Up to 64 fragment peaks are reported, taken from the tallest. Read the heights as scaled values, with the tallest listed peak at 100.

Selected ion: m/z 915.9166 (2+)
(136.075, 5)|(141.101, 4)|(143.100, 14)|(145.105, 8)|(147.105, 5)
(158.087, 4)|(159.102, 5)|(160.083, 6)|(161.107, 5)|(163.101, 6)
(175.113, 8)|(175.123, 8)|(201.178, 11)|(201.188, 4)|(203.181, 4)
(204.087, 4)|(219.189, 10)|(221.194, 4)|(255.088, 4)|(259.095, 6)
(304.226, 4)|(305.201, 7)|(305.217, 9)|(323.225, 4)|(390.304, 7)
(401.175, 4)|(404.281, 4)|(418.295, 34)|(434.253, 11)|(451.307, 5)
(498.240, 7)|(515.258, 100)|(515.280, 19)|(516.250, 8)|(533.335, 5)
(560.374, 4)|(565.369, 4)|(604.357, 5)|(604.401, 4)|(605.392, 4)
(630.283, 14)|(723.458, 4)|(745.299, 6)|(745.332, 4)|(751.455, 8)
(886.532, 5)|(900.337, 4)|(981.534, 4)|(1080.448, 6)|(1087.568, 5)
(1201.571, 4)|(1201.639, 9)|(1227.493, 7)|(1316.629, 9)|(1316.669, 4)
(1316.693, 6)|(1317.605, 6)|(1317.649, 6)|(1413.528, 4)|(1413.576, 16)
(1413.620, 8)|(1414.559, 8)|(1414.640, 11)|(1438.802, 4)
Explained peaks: 515.258 (y4); 630.283 (y5 +D); 745.299 (y6 +D); 1227.493 (y10); 1413.576 (y11 +W); 418.295 (b1 +(itraq8)-I); 751.455 (b3 +WF); 1201.571 (b7); 1316.629 (b8 +D); 401.175 (y3-NH3); 498.240 (y4-NH3); 900.337 (y8-NH3); 390.304 (a1); 723.458 (a3); 136.075 (immonium Y)
Peptide call: (itraq8)-IWFYGDDDPNER
Posterior probability: 99%
Calculated mass: 1829.8527 Da
Matched intensity: 43%
Backbone bonds with an ion: 6 of 11
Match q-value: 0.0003
Residues whose order the peaks leave open: Y4-D6, P9-R12

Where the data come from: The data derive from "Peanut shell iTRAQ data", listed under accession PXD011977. Organism of origin: Arachis hypogaea. Conditions of this sample: run type: fraction series; material: shell; extract: high-pH reversed-phase peptide fraction; itraq channels: mixed treatment conditions. The proteins underwent trypsin digestion. For these measurements the instrument was TripleTOF 5600.